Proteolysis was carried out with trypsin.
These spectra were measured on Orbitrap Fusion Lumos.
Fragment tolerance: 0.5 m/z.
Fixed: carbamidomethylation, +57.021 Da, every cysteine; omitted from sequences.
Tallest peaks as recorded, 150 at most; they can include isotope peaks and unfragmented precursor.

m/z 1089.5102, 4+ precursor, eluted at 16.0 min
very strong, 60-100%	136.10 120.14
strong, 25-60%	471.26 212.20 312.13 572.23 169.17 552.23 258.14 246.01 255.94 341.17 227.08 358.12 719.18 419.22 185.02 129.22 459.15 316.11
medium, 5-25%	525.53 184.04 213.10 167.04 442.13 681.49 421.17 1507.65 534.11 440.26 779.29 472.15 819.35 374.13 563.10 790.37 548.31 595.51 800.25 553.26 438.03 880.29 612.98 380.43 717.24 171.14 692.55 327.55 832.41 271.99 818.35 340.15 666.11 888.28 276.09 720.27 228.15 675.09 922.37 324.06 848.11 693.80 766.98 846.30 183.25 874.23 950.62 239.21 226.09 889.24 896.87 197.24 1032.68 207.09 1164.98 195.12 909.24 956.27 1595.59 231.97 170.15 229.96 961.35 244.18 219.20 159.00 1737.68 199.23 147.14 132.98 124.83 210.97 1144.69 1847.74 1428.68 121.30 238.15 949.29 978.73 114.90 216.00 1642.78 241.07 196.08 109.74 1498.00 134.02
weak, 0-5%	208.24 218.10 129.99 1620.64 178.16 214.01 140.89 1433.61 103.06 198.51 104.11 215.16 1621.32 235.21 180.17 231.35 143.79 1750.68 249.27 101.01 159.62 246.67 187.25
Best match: TPMEIFVCAYFMPASPNPELPDVKLPMNKDVCDEGNTK - 90%
Elemental formula: C191H296N46O60S5
Monoisotopic mass: 4354.0128 Da
Intensity explained: 25%
Backbone bonds with an ion: 14 of 37
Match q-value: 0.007
Measured neutral mass: 4354.012 Da
Residues whose order the peaks leave open: T1-P2, M3-E4, C8-D22, V23-K24, P26-N28, K29-D30, V31-D33, G35-N36
Peak labels: 147.14 y1+, 124.83 y2++, 419.22 y4+, 548.31 y5+, 922.37 y8+, 1507.65 y13+, 1620.64 y14+, 1847.74 y16+, 199.23 b2+, 459.15 b4+, 572.23 b5+, 719.18 b6+, 818.35 b7+, 1595.59 b28++, 312.13 b3-H2O+, 171.14 a2+, 790.37 a7+, 120.14 immonium F, 136.10 immonium Y, 720.27 b6+ isotope